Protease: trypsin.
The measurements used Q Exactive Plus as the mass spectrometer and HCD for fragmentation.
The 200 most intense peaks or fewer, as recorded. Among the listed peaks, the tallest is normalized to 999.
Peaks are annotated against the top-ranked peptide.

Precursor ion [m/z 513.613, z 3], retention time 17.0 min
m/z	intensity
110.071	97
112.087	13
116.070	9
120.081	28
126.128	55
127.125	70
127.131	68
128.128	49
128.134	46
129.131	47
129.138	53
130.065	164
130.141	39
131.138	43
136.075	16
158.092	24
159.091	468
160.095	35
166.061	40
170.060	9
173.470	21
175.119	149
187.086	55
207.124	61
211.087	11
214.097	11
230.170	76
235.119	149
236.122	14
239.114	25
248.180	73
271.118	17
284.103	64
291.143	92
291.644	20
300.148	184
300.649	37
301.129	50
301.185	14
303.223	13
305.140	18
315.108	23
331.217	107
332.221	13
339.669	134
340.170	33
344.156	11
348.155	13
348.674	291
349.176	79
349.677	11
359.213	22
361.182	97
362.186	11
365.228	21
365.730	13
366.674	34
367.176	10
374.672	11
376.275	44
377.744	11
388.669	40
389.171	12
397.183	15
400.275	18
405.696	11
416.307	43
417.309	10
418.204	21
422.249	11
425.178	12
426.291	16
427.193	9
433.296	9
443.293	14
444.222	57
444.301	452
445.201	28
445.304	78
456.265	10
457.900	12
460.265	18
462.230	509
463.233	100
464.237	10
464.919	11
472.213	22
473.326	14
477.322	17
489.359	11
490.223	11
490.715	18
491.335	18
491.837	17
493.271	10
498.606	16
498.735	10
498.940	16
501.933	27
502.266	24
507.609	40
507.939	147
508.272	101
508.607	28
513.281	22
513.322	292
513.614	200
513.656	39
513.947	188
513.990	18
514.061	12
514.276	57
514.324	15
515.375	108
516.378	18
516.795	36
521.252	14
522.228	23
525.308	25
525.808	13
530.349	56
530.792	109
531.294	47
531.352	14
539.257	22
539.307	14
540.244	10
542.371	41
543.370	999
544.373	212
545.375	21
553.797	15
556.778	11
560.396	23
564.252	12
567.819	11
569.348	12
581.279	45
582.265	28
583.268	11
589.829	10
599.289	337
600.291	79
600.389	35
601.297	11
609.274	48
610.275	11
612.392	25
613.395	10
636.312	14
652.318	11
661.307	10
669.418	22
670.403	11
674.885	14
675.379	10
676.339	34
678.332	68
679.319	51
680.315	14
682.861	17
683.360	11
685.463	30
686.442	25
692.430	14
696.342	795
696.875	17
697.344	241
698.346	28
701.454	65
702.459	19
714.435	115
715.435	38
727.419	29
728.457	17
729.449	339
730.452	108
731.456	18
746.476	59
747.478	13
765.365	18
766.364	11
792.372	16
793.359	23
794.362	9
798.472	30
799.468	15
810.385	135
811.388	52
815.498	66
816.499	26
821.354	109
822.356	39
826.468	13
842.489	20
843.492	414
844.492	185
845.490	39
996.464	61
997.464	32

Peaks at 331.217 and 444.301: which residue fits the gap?
The step is 113.084; leucine or isoleucine (L/I) has residue mass 113.084 and matches it.

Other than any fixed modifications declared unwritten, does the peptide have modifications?
Yes, this peptide has a TMT 6/10/11-plex tag on the N-terminus.

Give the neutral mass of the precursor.
By the relation M = (m/z − 1.00728) × 3, M is 1537.817 Da.

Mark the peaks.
{"110.071": "imm H", "112.087": "imm R-NH3", "126.128": "reporter", "127.125": "reporter", "127.131": "reporter", "128.128": "reporter", "128.134": "reporter", "129.131": "reporter", "129.138": "reporter", "130.141": "reporter", "131.138": "reporter", "158.092": "y1-NH3", "159.091": "imm W", "160.095": "imm W iso1", "175.119": "y1", "207.124": "int PH-CO", "230.170": "cleaved tag", "235.119": "int PH", "236.122": "int PH iso1", "239.114": "int HT", "291.143": "y5-H2O²⁺", "291.644": "y5-H2O²⁺ iso1", "300.148": "y5²⁺", "300.649": "y5²⁺ iso1", "301.129": "int WN", "303.223": "a1", "331.217": "b1", "332.221": "b1 iso1", "339.669": "y6-H2O²⁺", "340.170": "y6-H2O²⁺ iso1", "344.156": "y3-NH3", "348.674": "y6²⁺", "349.176": "y6²⁺ iso1", "349.677": "y6²⁺ iso2", "361.182": "y3", "362.186": "y3 iso1", "397.183": "y7-NH3²⁺", "405.696": "y7²⁺", "416.307": "a2", "417.309": "a2 iso1", "425.178": "int HTGE", "426.291": "b2-H2O", "444.222": "y4-H2O", "444.301": "b2", "445.201": "y4-NH3", "445.304": "b2 iso1", "462.230": "y4", "463.233": "y4 iso1", "464.237": "y4 iso2", "490.223": "y8-NH3²⁺", "498.735": "y8²⁺", "507.609": "p-H2O³⁺", "507.939": "p-NH3³⁺", "508.272": "p-NH3³⁺ iso1", "508.607": "p-NH3³⁺ iso2", "513.281": "int LVWN", "513.614": "p³⁺", "513.947": "p³⁺ iso1", "515.375": "a3", "516.378": "a3 iso1", "522.228": "int PHTGE", "530.792": "b7-NH3²⁺", "531.294": "b7-NH3²⁺ iso1", "539.307": "b7²⁺", "543.370": "b3", "544.373": "b3 iso1", "545.375": "b3 iso2", "581.279": "y5-H2O", "582.265": "y5-NH3", "583.268": "y5-NH3 iso1", "589.829": "b8²⁺", "599.289": "y5", "600.291": "y5 iso1", "601.297": "y5 iso2", "678.332": "y6-H2O", "679.319": "y6-NH3", "682.861": "b10²⁺", "683.360": "b10²⁺ iso1", "696.342": "y6", "697.344": "y6 iso1", "698.346": "y6 iso2", "701.454": "a4", "702.459": "a4 iso1", "729.449": "b4", "730.452": "b4 iso1", "731.456": "b4 iso2", "792.372": "y7-H2O", "793.359": "y7-NH3", "794.362": "y7-NH3 iso1", "810.385": "y7", "811.388": "y7 iso1", "815.498": "a5", "816.499": "a5 iso1", "826.468": "b5-NH3", "843.492": "b5", "844.492": "b5 iso1", "845.490": "b5 iso2", "996.464": "y8", "997.464": "y8 iso1"}

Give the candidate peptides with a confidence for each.
  [TMT6plex]-TLVWNPHTGER (prob. 99%)

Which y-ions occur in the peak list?
y1, y3, y4, y5, y6, y7 and y8.

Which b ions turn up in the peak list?
b1, b2, b3, b4, b5, b7, b8 and b10.

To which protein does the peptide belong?
Protein transport protein SEC31 (CTHT_0002660, G0RZE3, Chaetomium thermophilum), residues 279 to 289.

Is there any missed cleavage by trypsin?
None were missed.